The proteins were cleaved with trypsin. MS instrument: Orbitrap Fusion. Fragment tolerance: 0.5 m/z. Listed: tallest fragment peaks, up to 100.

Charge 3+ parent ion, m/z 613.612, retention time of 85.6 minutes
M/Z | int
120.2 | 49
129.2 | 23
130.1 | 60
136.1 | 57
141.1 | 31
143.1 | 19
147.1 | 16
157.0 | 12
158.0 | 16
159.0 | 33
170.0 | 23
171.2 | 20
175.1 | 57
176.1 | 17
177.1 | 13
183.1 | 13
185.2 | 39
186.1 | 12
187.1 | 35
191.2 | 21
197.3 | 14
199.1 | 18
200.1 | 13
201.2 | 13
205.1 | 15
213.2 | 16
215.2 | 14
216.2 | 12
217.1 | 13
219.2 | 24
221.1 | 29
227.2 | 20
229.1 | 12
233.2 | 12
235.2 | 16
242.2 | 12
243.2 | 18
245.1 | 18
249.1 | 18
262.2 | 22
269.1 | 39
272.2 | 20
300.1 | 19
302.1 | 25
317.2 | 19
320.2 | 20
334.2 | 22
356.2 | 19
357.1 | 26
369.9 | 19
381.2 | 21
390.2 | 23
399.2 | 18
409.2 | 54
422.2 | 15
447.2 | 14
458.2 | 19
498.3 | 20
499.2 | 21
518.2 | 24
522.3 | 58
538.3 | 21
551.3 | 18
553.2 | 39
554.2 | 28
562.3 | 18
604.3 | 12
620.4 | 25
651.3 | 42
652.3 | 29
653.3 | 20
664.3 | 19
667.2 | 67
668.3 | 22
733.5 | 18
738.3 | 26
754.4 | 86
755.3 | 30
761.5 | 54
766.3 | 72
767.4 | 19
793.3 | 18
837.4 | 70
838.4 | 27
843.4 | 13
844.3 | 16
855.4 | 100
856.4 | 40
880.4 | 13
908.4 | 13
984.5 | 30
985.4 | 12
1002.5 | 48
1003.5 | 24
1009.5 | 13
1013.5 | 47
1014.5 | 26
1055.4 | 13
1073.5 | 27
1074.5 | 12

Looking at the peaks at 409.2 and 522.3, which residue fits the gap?
Measured gap 113.1 versus residue mass 113.1: a match to leucine or isoleucine (L/I).

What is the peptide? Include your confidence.
MHGPDEVAFTCELFSR (secure, 99%)

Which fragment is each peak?
y1 (175.1), y2 (262.2), y3 (409.2), y4 (522.3), y5 (651.3), y6 (754.4), y7 (855.4), y8 (1002.5), y9 (1073.5), b2 (269.1), b5 (538.3), b6 (667.2), b6++ (334.2), b7 (766.3), b8 (837.4), b9 (984.5), y2-NH3 (245.1), a7 (738.3), Imm-F (120.2), b6 isotope (668.3), y6 isotope (755.3), b7 isotope (767.4), y7 isotope (856.4), b9 isotope (985.4), y8 isotope (1003.5), y9 isotope (1074.5)

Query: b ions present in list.
b2, b5, b6, b7, b8 and b9.

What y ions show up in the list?
y1, y2, y3, y4, y5, y6, y7, y8 and y9.

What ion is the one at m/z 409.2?
m/z 409.2 is y3: the last 3 residues (FSR), charge 1+.